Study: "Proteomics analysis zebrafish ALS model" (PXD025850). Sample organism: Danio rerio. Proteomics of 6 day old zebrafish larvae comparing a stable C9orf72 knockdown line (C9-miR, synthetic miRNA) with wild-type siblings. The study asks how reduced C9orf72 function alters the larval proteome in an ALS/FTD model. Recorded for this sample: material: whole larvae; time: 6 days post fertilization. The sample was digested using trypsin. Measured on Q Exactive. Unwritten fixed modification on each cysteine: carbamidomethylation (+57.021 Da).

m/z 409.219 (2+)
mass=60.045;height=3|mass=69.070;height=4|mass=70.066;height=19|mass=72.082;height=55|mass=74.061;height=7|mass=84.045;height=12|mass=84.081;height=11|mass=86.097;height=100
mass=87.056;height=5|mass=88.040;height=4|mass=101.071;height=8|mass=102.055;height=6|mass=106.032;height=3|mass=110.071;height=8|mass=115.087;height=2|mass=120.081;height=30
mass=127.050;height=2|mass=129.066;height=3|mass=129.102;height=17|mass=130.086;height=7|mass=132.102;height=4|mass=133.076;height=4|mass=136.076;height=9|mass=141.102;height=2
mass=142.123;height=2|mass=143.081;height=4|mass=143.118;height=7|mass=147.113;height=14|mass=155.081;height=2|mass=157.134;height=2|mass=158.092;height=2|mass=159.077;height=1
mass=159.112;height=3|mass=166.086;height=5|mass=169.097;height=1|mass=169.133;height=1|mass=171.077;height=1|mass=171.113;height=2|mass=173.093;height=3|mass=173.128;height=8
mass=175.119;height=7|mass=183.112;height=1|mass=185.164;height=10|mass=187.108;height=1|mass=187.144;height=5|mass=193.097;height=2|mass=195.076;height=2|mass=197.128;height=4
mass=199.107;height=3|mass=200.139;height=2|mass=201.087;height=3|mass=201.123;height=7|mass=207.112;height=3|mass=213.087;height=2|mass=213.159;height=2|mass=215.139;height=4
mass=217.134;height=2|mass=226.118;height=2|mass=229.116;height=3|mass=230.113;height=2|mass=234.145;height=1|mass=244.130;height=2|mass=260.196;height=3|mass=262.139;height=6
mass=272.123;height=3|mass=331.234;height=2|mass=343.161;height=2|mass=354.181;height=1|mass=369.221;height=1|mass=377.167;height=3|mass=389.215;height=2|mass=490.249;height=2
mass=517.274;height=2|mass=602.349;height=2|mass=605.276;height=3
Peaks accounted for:
y1 +K 147.113
y2 +D 262.139
y3 +D 377.167
y4 +I 490.249
y5 +D 605.276
b2 +VL 213.159
y1-H2O 129.102
y1-NH3 130.086
y2-H2O 244.130
a2 185.164
internal LD-CO 201.123
internal LD 229.116
immonium V 72.082
immonium K-NH3 84.081
immonium L/I 86.097
immonium D 88.040
First choice: VLDIDDK
Confidence in the match: 0.45
Runners-up: VIDIDDK (0.45)
Observed mass: 816.423 Da